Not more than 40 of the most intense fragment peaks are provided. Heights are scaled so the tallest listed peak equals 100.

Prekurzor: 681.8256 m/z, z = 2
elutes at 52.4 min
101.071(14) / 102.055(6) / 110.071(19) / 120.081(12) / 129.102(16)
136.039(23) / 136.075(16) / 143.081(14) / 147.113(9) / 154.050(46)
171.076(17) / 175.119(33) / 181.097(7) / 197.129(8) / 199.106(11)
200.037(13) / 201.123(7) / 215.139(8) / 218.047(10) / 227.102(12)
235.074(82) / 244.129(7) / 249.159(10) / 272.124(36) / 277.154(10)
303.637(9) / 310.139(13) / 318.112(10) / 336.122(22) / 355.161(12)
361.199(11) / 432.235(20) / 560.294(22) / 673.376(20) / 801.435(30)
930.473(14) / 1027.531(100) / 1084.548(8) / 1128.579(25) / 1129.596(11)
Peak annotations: 175.12 is y1 +R | 361.20 is y2 +W | 432.24 is y3 +A | 560.29 is y4 +Q | 673.38 is y5 +L | 801.44 is y6 +Q | 930.47 is y7 +E | 1027.53 is y8 +P | 1128.58 is y9 +T | 235.07 is b2 +SM(+15.99) | 336.12 is b3 +T | 171.08 is b2-CH4SO | 272.12 is b3-CH4SO | 318.11 is b3-H2O | 181.10 is int TP-H2O | 199.11 is int TP | 227.10 is int PE | 355.16 is int PEQ | 101.07 is imm(Q) | 102.06 is imm(E)
Matches:
1. SM(+15.99)TPEQLQAWR (prob. 0.99)
Mods: oxidation on M2; Chemical formula: C58H91N17O19S; Error: -2.3 ppm; Matched intensity: 65%; Bonds covered: 9 of 10; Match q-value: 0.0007; Protein's organism: Homo sapiens; Neutral mass: 1361.637 Da; Termini: one end was not made by the enzyme; Order not fixed by the main ion series: S1-M2

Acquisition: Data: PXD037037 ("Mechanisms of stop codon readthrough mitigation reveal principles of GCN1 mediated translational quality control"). Species listed for the study: Caenorhabditis elegans and Homo sapiens. The protease used was trypsin. Mass spectrometer Q Exactive HF, fragmentation HCD.